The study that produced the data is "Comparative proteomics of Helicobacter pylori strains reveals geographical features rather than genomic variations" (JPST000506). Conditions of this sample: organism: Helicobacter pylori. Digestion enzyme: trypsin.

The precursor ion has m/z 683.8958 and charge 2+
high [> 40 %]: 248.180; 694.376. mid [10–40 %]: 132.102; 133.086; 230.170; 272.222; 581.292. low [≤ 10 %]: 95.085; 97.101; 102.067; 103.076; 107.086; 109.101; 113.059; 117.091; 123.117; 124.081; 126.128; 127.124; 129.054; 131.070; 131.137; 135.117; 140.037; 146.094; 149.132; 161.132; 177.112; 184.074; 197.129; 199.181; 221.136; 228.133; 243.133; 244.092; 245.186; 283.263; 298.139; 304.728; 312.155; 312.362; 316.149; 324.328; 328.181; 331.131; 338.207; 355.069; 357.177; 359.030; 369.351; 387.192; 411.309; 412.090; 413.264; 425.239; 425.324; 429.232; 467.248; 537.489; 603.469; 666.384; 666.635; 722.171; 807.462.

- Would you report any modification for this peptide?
  Yep: cyclisation to pyroglutamate on the N-terminus.

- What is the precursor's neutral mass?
  Subtract 1.00728 from the m/z and multiply the result by 2: 1365.777 Da.

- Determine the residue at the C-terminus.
  Leucine or isoleucine, i.e. L/I.

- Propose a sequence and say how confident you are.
  (pyro)-QILENIIDSLII
Est. probability: 0.99
Other possibilities: none close

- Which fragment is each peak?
  132.10 = y1, 245.19 = y2, 338.21 = b3, 467.25 = b4, 581.29 = b5, 694.38 = b6, 807.46 = b7, 197.13 = a2, 666.38 = a6, 298.14 = IDS-H2O internal, 316.15 = IDS internal, 357.18 = LEN internal, 429.23 = IIDS internal

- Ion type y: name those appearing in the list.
  y1 and y2.

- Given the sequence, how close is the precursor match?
  Since the calculated m/z is 683.8950, the error works out to +1.1 ppm.